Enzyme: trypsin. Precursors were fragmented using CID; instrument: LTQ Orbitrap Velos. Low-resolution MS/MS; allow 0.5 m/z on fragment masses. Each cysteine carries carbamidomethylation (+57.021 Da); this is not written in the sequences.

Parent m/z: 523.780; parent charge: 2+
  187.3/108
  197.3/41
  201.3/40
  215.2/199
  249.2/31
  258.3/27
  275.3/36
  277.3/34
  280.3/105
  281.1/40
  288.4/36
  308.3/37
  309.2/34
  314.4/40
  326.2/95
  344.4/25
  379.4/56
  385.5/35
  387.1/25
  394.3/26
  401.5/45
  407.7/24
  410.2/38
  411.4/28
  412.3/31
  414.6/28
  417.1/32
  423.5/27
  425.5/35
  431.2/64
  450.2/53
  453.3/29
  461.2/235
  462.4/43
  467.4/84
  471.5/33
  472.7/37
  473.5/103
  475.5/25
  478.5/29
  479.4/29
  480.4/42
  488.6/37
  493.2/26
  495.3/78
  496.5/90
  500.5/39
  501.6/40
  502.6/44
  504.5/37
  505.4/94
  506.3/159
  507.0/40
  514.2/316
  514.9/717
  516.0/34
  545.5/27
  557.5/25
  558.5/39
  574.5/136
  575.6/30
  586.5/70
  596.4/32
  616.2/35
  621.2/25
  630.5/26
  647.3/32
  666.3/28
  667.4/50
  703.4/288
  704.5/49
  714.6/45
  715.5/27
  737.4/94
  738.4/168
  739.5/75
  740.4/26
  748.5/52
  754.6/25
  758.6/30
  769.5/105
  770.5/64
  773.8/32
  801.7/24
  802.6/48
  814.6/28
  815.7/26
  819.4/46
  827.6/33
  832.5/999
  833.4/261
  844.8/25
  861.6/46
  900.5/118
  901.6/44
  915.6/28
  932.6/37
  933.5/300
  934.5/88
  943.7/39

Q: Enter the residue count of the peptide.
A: It has 8 residues.

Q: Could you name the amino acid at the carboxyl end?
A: Lysine (K)

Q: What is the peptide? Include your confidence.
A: ITEEIWQK (prob. 99%)

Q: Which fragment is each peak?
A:
| m/z | ion |
|---|---|
| 461.2 | y3 |
| 574.5 | y4 |
| 703.4 | y5 |
| 832.5 | y6 |
| 933.5 | y7 |
| 467.4 | y7++ |
| 215.2 | b2 |
| 900.5 | b7 |
| 326.2 | b3-H2O |
| 187.3 | a2 |
| 514.9 | parent-H2O++ |
| 462.4 | y3 13C |
| 575.6 | y4 13C |
| 704.5 | y5 13C |
| 833.4 | y6 13C |
| 901.6 | b7 13C |
| 934.5 | y7 13C |

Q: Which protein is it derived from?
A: Valine--tRNA ligase (valS, Q1D3Z2), residues 742 to 749.

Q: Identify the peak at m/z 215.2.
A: mz=215.2; ion=b2; description=the first 2 residues (IT), charge 1+

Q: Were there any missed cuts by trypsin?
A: Missed cleavages: none.

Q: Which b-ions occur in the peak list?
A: b2 and b7.